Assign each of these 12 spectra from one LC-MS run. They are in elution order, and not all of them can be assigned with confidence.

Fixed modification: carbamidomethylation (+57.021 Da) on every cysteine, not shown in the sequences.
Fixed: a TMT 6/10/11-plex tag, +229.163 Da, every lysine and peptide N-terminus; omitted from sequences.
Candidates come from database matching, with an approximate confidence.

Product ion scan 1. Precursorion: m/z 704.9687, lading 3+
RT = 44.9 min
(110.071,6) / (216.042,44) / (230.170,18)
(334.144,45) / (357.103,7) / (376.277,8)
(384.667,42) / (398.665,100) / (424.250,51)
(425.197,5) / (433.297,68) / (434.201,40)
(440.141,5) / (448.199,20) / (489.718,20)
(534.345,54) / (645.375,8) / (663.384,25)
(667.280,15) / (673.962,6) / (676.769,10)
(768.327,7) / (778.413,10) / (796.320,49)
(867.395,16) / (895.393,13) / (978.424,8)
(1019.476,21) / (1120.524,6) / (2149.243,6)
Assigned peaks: 376.277 -> y1 | 433.297 -> y2 | 534.345 -> y3 | 663.384 -> y4 | 778.413 -> y5 | 424.250 -> b2 | 667.280 -> b3 | 334.144 -> b3 2+ | 796.320 -> b4 | 398.665 -> b4 2+ | 895.393 -> b5 | 448.199 -> b5 2+ | 645.375 -> y4-H2O | 1019.476 -> y8-H2O | 1120.524 -> y9-H3PO4 | 978.424 -> b6-H3PO4 | 489.718 -> b6-H3PO4 2+ | 676.769 -> b10-H3PO4 2+ | 768.327 -> a4 | 867.395 -> a5 | 110.071 -> H immonium | 216.042 -> Y(ph) immonium | 230.170 -> tag ion
Top hit: GHY(ph)EVT(ph)GSDDETGK (70%); alternatively GHY(ph)EVTGS(ph)DDETGK (25%)
These differ only in where the modification sits.
Protein: Neuroblast differentiation-associated protein AHNAK (AHNAK, Q09666)

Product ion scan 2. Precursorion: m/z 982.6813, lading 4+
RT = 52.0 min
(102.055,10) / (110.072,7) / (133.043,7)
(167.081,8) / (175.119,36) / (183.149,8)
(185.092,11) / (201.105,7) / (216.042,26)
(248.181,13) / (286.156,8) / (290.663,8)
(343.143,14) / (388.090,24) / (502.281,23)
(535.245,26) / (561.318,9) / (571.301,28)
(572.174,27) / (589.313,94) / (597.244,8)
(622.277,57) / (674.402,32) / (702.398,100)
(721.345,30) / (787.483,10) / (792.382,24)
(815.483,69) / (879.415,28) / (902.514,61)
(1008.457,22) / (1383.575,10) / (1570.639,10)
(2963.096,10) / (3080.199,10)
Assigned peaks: 175.119 -> y1 | 535.245 -> y5 | 622.277 -> y6 | 721.345 -> y7 | 792.382 -> y8 | 879.415 -> y9 | 1008.457 -> y10 | 1383.575 -> y13 | 502.281 -> b3 | 589.313 -> b4 | 702.398 -> b5 | 815.483 -> b6 | 902.514 -> b7 | 571.301 -> b4-H2O | 561.318 -> a4 | 674.402 -> a5 | 787.483 -> a6 | 167.081 -> internal SP-H2O | 185.092 -> internal SP | 343.143 -> internal PMN | 388.090 -> internal SGY(ph) | 572.174 -> internal PSSGY(ph) | 102.055 -> E immonium | 133.043 -> C(cam) immonium | 216.042 -> Y(ph) immonium
Top hit: GSQSLLSPSSGY(ph)MPMNQGNLGESCQESAVSGSSER (40%); alternatively GSQSLLSPS(ph)SGYMPMNQGNLGESCQESAVSGSSER (25%); alternatively GSQSLLSPSS(ph)GYMPMNQGNLGESCQESAVSGSSER (20%); alternatively none of these (15%)
These differ only in where the modification sits.
Protein: Receptor tyrosine-protein kinase erbB-3 (ERBB3, P21860)

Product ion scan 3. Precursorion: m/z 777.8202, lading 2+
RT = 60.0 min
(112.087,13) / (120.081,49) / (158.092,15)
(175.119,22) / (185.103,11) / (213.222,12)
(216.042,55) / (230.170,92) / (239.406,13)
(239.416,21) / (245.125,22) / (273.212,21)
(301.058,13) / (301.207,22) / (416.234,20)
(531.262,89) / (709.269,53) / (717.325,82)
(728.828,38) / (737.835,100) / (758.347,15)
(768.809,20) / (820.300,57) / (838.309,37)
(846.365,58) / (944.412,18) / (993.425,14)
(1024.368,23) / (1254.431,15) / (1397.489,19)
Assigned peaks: 175.119 -> y1 | 709.269 -> y5 | 838.309 -> y6 | 1024.368 -> y8 | 1254.431 -> y10 | 301.207 -> b1 | 416.234 -> b2 | 531.262 -> b3 | 717.325 -> b5 | 846.365 -> b6 | 993.425 -> b7 | 158.092 -> y1-NH3 | 245.125 -> y2-NH3 | 820.300 -> y6-H2O | 273.212 -> a1 | 728.828 -> precursor-H3PO4 2+ | 768.809 -> precursor-H2O 2+ | 301.058 -> internal GY(ph) | 112.087 -> R-NH3 immonium | 120.081 -> F immonium | 216.042 -> Y(ph) immonium | 230.170 -> tag ion
Top hit: ADDADEFGY(ph)SR (99%)
Matched intensity: 80%
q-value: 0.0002
Protein: Staphylococcal nuclease domain-containing protein 1 (SND1, Q7KZF4)

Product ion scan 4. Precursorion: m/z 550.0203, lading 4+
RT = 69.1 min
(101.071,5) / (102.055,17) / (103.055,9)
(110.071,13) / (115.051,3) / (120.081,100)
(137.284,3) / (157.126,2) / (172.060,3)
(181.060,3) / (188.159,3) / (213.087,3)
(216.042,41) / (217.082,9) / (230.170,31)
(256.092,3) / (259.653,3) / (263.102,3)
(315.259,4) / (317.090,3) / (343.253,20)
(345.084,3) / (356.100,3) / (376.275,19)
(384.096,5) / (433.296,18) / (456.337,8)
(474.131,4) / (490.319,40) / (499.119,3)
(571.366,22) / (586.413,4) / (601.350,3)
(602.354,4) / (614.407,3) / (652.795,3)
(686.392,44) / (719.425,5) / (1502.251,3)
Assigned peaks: 376.275 -> y1 | 433.296 -> y2 | 490.319 -> y3 | 719.425 -> y5 | 343.253 -> b1 | 456.337 -> b2 | 571.366 -> b3 | 686.392 -> b4 | 601.350 -> y4-NH3 | 315.259 -> a1 | 115.051 -> internal GG | 263.102 -> internal DF | 317.090 -> internal TY(ph)-CO | 345.084 -> internal TY(ph) | 101.071 -> Q immonium | 102.055 -> E immonium | 120.081 -> F immonium | 216.042 -> Y(ph) immonium | 230.170 -> tag ion
Top hit: LLDDFDGTY(ph)ETQGGK (60%); alternatively LLDDFDGT(ph)YETQGGK (35%)
These differ only in where the modification sits.
Protein: Ephrin type-A receptor 1 (EPHA1, P21709)

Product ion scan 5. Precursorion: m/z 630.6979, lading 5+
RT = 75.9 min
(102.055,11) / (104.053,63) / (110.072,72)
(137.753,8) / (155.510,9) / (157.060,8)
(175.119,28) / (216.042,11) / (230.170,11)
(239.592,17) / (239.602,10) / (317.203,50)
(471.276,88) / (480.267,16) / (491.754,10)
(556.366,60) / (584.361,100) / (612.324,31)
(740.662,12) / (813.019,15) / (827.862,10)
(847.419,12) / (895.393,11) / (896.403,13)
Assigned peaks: 175.119 -> y1 | 480.267 -> y4 | 491.754 -> y8 2+ | 612.324 -> y10 2+ | 895.393 -> y14 2+ | 317.203 -> b1 | 471.276 -> b3 | 584.361 -> b4 | 556.366 -> a4 | 102.055 -> E immonium | 104.053 -> M immonium | 110.072 -> H immonium | 216.042 -> Y(ph) immonium | 230.170 -> tag ion
Top hit: SPGLMSEDSNLHY(ph)ADIQVCSRPHAR (65%); alternatively SPGLMS(ph)EDSNLHYADIQVCSRPHAR (15%); alternatively SPGLMSEDS(ph)NLHYADIQVCSRPHAR (10%)
These differ only in where the modification sits.
Protein: Uncharacterized protein C11orf52 (C11orf52, Q96A22)

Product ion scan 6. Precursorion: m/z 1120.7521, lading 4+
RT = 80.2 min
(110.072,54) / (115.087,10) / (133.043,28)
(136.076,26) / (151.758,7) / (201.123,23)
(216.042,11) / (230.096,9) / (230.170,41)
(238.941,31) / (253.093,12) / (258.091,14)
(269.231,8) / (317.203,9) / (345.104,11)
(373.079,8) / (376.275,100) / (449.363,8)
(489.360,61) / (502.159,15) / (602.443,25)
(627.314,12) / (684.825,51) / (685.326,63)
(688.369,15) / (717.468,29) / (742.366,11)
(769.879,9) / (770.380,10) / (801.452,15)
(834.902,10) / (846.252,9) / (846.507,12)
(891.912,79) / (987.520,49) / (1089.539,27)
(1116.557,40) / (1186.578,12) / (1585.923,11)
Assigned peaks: 376.275 -> y1 | 489.360 -> y2 | 602.443 -> y3 | 717.468 -> y4 | 846.507 -> y5 | 1089.539 -> y6 | 317.203 -> b1 | 688.369 -> b4 | 801.452 -> b5 | 987.520 -> b7 | 1116.557 -> b8 | 627.314 -> b9 2+ | 684.825 -> b10 2+ | 769.879 -> b12 2+ | 891.912 -> b14 2+ | 230.096 -> internal PC-CO | 253.093 -> internal HD | 258.091 -> internal PC | 345.104 -> internal DGGD | 373.079 -> internal Y(ph)E | 502.159 -> internal PCED | 110.072 -> H immonium | 133.043 -> C(cam) immonium | 136.076 -> Y immonium | 216.042 -> Y(ph) immonium | 230.170 -> tag ion | 685.326 -> b10 2+ 13C | 770.380 -> b12 2+ 13C
Top hit: SLEELADEHDLGEDIYDCVPCEDGGDDIY(ph)EDIIK (85%); alternatively none of these (15%)
Matched intensity: 86%
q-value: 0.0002
Protein: Guanine nucleotide exchange factor VAV2 (VAV2, P52735)

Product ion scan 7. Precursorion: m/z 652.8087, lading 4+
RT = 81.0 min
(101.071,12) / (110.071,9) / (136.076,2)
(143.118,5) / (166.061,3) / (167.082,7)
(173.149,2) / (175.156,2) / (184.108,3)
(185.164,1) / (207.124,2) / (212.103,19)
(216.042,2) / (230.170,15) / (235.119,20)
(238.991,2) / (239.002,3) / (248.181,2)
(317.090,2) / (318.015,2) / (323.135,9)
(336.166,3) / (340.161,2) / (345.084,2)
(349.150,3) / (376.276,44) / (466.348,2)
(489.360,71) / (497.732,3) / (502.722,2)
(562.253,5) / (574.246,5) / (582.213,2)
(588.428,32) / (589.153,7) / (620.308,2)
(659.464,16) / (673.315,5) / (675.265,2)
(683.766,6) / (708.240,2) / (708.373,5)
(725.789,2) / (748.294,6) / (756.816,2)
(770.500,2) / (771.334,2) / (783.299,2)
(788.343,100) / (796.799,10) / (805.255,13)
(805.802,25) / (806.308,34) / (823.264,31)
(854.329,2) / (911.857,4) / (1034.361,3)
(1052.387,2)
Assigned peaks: 376.276 -> y1 | 489.360 -> y2 | 588.428 -> y3 | 659.464 -> y4 | 574.246 -> b2 | 673.315 -> b3 | 788.343 -> b4 | 562.253 -> b7 2+ | 683.766 -> b8 2+ | 748.294 -> b9 2+ | 805.802 -> b10 2+ | 854.329 -> b11 2+ | 770.500 -> y5-NH3 | 502.722 -> b6-H2O 2+ | 796.799 -> b10-H2O 2+ | 184.108 -> internal PN-CO | 207.124 -> internal PH-CO | 212.103 -> internal PN | 235.119 -> internal PH | 317.090 -> internal TY(ph)-CO | 336.166 -> internal PHT | 340.161 -> internal PNQ | 345.084 -> internal TY(ph) | 589.153 -> internal TY(ph)ED | 708.240 -> internal PHTY(ph)E | 823.264 -> internal PHTY(ph)ED | 101.071 -> Q immonium | 110.071 -> H immonium | 136.076 -> Y immonium | 216.042 -> Y(ph) immonium | 230.170 -> tag ion | 806.308 -> b10 2+ 13C
Top hit: TY(ph)VDPHTY(ph)EDPNQAVLK (95%)
Matched intensity: 85%
Protein: Ephrin type-A receptor 2 (EPHA2, P29317)

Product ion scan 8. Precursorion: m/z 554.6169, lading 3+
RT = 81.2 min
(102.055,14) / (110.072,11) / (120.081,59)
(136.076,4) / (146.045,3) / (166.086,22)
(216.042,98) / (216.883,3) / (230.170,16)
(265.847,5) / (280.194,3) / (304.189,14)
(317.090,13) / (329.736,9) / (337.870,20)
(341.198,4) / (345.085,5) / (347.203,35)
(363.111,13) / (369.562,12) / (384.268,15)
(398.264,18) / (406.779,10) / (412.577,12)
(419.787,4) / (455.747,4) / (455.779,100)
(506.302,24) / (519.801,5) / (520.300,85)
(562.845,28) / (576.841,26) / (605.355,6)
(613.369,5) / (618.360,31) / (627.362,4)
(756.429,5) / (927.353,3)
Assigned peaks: 166.086 -> y1 | 329.736 -> b2 2+ | 398.264 -> b3 2+ | 455.779 -> b4 2+ | 520.300 -> b5 2+ | 576.841 -> b6 2+ | 627.362 -> b7 2+ | 618.360 -> b7-H2O 2+ | 317.090 -> internal TY(ph)-CO | 345.085 -> internal TY(ph) | 102.055 -> E immonium | 110.072 -> H immonium | 120.081 -> F immonium | 136.076 -> Y immonium | 216.042 -> Y(ph) immonium | 230.170 -> tag ion
Top hit: AKHDELTY(ph)F (80%); alternatively AKHDELT(ph)YF (20%)
These differ only in where the modification sits.
Protein: Cystatin-B (CSTB, P04080)

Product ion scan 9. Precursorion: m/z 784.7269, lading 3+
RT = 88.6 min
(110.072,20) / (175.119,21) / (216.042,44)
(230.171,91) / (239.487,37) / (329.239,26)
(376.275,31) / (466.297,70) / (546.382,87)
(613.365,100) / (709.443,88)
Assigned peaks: 376.275 -> y1 | 546.382 -> y3 | 709.443 -> y4 | 329.239 -> b1 | 466.297 -> b2 | 613.365 -> b3 | 110.072 -> H immonium | 216.042 -> Y(ph) immonium | 230.171 -> tag ion
Top hit: VHFPASTDY(ph)STQYGLK (50%); alternatively VHFPAS(ph)TDYSTQYGLK (10%); alternatively VHFPAST(ph)DYSTQYGLK (10%); alternatively VHFPASTDYS(ph)TQYGLK (10%); alternatively none of these (20%)
These differ only in where the modification sits.

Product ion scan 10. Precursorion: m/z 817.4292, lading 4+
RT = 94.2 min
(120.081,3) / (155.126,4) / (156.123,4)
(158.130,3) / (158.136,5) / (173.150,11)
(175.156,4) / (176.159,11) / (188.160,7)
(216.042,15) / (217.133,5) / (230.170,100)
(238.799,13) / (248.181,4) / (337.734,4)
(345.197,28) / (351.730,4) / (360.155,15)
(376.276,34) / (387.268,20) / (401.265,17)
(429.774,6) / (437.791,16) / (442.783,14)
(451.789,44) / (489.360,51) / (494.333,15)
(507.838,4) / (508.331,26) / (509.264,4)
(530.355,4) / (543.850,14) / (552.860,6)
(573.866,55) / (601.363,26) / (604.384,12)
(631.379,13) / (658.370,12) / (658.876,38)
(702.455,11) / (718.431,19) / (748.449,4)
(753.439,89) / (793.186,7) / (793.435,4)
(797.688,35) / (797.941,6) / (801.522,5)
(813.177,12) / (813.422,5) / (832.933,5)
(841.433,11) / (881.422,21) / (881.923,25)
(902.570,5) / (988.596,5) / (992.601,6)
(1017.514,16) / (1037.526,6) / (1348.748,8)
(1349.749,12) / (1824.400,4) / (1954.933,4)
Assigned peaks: 376.276 -> y1 | 489.360 -> y2 | 604.384 -> y3 | 718.431 -> y4 | 573.866 -> y6 2+ | 631.379 -> y7 2+ | 753.439 -> y9 2+ | 345.197 -> b1 | 702.455 -> b2 | 351.730 -> b2 2+ | 801.522 -> b3 | 401.265 -> b3 2+ | 902.570 -> b4 | 451.789 -> b4 2+ | 508.331 -> b5 2+ | 543.850 -> b6 2+ | 601.363 -> b7 2+ | 658.876 -> b8 2+ | 881.422 -> b11 2+ | 442.783 -> b4-H2O 2+ | 813.177 -> precursor-NH3 4+ | 360.155 -> internal DPF | 658.370 -> internal DAKN | 120.081 -> F immonium | 216.042 -> Y(ph) immonium | 230.170 -> tag ion | 813.422 -> precursor-NH3 4+ 13C | 881.923 -> b11 2+ 13C
Top hit: DKVTIADDY(ph)SDPFDAKNDLK (98%)
Matched intensity: 72%
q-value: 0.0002
Protein: SH2 domain-containing adapter protein B (SHB, Q15464)

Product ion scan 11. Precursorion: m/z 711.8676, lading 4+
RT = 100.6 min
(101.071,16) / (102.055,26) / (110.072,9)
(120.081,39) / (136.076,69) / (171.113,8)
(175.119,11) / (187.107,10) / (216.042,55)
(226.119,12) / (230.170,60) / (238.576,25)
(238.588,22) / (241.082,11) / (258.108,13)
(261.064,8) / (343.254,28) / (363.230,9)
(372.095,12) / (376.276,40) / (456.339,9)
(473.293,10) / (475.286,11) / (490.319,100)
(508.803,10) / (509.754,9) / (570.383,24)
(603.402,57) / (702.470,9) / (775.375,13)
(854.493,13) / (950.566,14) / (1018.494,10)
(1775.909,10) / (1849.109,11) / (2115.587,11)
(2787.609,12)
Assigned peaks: 376.276 -> y1 | 490.319 -> y2 | 603.402 -> y3 | 702.470 -> y4 | 343.254 -> b1 | 456.339 -> b2 | 570.383 -> b3 | 473.293 -> y2-NH3 | 854.493 -> b6-H3PO4 | 258.108 -> internal QE | 372.095 -> internal Y(ph)Q | 101.071 -> Q immonium | 102.055 -> E immonium | 136.076 -> Y immonium | 216.042 -> Y(ph) immonium | 230.170 -> tag ion
Top hit: LINS(ph)SQLLY(ph)QEYSDVVLNK (30%); alternatively LINSS(ph)QLLY(ph)QEYSDVVLNK (25%); alternatively LINS(ph)SQLLYQEY(ph)SDVVLNK (10%); alternatively LINSS(ph)QLLYQEY(ph)SDVVLNK (10%); alternatively none of these (25%)
These differ only in where the modification sits.

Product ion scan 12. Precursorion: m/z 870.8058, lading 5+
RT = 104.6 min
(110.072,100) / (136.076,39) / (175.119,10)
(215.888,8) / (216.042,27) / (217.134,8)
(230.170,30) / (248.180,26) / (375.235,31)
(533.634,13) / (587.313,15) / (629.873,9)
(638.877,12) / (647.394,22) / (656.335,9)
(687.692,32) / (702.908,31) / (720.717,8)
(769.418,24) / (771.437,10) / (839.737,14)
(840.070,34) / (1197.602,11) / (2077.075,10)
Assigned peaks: 175.119 -> y1 | 375.235 -> y3 | 587.313 -> y5 | 638.877 -> b8 2+ | 702.908 -> b9 2+ | 771.437 -> b10 2+ | 533.634 -> b11 3+ | 687.692 -> b15 3+ | 720.717 -> b16 3+ | 839.737 -> b18 3+ | 656.335 -> y6-H3PO4 | 769.418 -> y7-H3PO4 | 1197.602 -> y10-H3PO4 | 629.873 -> b8-H2O 2+ | 110.072 -> H immonium | 136.076 -> Y immonium | 216.042 -> Y(ph) immonium | 230.170 -> tag ion | 840.070 -> b18 3+ 13C
Top hit: KVELSSSSQHGPSYDVY(ph)NPFYMYQHIS(ph)PDLSR (30%); alternatively KVELSSSSQHGPSY(ph)DVYNPFYMYQHIS(ph)PDLSR (30%); alternatively KVELSSSSQHGPSYDVYNPFY(ph)MYQHIS(ph)PDLSR (15%); alternatively KVELSSSSQHGPS(ph)YDVYNPFYMYQHIS(ph)PDLSR (10%); alternatively none of these (15%)
These differ only in where the modification sits.
Protein: Tandem C2 domains nuclear protein (TC2N, Q8N9U0)

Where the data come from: Sample: Homo sapiens. Tryptic digestion, phosphotyrosine immunoprecipitation followed by IMAC enrichment; label-free LC-MS/MS on a Q Exactive. Proteins were cut into peptides with trypsin. Acquisition details: instrument Q Exactive, fragmentation HCD.